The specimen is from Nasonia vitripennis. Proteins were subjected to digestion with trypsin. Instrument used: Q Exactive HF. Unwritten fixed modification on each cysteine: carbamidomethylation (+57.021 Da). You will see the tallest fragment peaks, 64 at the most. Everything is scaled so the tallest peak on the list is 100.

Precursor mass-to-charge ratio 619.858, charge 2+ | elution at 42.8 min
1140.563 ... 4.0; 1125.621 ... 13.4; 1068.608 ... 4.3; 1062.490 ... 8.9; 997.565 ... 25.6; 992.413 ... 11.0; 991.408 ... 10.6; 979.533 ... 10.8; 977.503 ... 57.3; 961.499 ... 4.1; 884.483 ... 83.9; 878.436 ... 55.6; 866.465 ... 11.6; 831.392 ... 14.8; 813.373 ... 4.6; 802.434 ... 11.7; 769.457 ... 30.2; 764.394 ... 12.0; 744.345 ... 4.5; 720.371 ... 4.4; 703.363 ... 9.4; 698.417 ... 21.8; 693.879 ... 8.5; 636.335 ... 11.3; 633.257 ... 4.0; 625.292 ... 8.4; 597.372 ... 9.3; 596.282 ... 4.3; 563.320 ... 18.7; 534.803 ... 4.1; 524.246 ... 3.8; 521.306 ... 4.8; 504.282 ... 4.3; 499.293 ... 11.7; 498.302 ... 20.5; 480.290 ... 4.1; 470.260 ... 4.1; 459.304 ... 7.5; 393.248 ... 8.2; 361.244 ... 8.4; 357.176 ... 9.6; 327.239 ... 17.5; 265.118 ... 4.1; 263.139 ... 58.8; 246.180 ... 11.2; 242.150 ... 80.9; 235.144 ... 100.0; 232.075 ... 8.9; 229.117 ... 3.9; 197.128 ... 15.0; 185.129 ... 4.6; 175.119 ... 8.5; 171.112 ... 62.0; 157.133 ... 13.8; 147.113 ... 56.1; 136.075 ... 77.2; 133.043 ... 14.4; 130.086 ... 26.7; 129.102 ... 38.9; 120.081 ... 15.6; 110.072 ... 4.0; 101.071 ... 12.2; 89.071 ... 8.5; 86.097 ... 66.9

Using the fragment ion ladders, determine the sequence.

The neutral mass of the precursor (m/z 619.858, 2+) is 1237.701 Da.

With water plus a proton (19.018) as the starting point, the y ladder from the C-terminus reads:
y1 147.113: +128.095 = K
y3 361.244: +214.131 = a gap, perhaps L/I + T
y4 498.302: +137.058 = H
y5 597.372: +99.070 = V
y6 698.417: +101.045 = T
y7 769.457: +71.040 = A
y8 884.483: +115.026 = D
y9 997.565: +113.082 = L/I
y10 1068.608: +71.043 = A
y11 1125.621: +57.013 = G
Interval from the last y ion to the full peptide (MH+): 113.09 = L/I

b ladder, read from the N-terminal end, beginning with a proton (1.007):
b2 171.112: +170.105 = a gap, perhaps A + V, or G + L/I
b3 242.150: +71.038 = A
b5 470.260: +228.110 = a gap, perhaps D + L/I, or E + V, or M + P

Sequence with mass gaps: LGALDATVH(214.131 Da)K. I and L are not distinguished.

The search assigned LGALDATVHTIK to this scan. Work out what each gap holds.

TI accounts for the 214.131 gap (calc. 214.132).
Total: 1237.703 Da calculated, 1237.701 Da from the precursor.

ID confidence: near certain, 99%
Labelled peaks:
L/I immonium: 86.097
H immonium: 110.072
y1-H2O: 129.102
y1-NH3: 130.086
y1: 147.113
int(AL-CO): 157.133
b2: 171.112
int(AL): 185.129
int(LD): 229.117
b3: 242.150
int(GALD): 357.176
y3: 361.244
b5: 470.260
y4-H2O: 480.290
y4: 498.302
y9++: 499.293
y10++: 534.803
y11++: 563.320
y5: 597.372
y6: 698.417
y7: 769.457
y8-H2O: 866.465
y8: 884.483
b10-H2O: 961.499
y9: 997.565
y10: 1068.608
y11: 1125.621
Probable second peptide in the scan: VYVNQDQFVK/2 at m/z 620.32, with y2 246.180, b2 263.139, y3 393.248, y4 521.306, y5 636.335, y6 764.394, y7 878.436, y8 977.503, y9 1140.563